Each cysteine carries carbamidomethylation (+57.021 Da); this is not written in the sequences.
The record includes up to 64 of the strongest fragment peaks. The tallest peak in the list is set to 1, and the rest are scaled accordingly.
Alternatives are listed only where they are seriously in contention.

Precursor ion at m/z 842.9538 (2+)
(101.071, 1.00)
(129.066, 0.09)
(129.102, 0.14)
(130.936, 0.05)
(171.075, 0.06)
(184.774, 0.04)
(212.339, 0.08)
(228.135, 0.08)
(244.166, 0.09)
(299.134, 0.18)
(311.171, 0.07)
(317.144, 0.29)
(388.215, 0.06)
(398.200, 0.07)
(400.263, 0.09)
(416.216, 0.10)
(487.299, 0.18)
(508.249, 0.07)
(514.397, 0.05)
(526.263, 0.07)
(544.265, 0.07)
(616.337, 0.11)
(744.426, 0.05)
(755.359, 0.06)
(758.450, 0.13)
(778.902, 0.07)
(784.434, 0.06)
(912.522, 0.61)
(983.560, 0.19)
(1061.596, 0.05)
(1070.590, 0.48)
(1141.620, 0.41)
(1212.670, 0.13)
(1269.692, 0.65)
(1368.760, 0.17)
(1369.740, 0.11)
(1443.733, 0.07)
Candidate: TSQVGAASAPAKESPRK, firm
Modified residues: none; Mass error: +1.6 ppm; Explained intensity: 85%; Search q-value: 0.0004; From protein: Treacle protein (TCOF1, Q13428); Protein positions: 368-384; Protein's organism: Homo sapiens; Measured neutral mass: 1683.893 Da; Order not shown by the fragments: T1-Q3, P10-A11, P15-K17
Fragment assignments: imm Q at 101.071; y13 at 1269.692; y8 at 912.522; y10 at 1070.590; y11 at 1141.620; b3 at 317.144; y9 at 983.560; b3-18 at 299.134; y4 at 487.299; y14 at 1368.760; y1-18 at 129.102; y12 at 1212.670; y5 at 616.337; b4 at 416.216; int GA at 129.066; y3 at 400.263; int QV at 228.135; b4-18 at 398.200; b6 at 544.265; b6-18 at 526.263; b2-18 at 171.075; b9-18 at 755.359; a4 at 388.215; y6 at 744.426

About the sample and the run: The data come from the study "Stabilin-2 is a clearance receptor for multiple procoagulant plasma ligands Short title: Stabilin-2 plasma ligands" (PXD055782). The sample was obtained from Homo sapiens. The study looks for plasma proteins cleared by the receptor stabilin-2, whose damaging variants are linked to venous thrombosis. Cells stably expressing stabilin-2 fused to TurboID were incubated with human plasma and biotin. Biotinylated proteins from endocytic vesicles were purified on streptavidin and identified by mass spectrometry to find stabilin-2 specific ligands. The sample: material: cultured cells incubated with human plasma; treatment: human plasma and biotin (TurboID proximity labeling); extract: streptavidin pull-down of biotinylated proteins. The digestion used trypsin. The peptide ions were fragmented by HCD; the mass spectrometer was Q Exactive.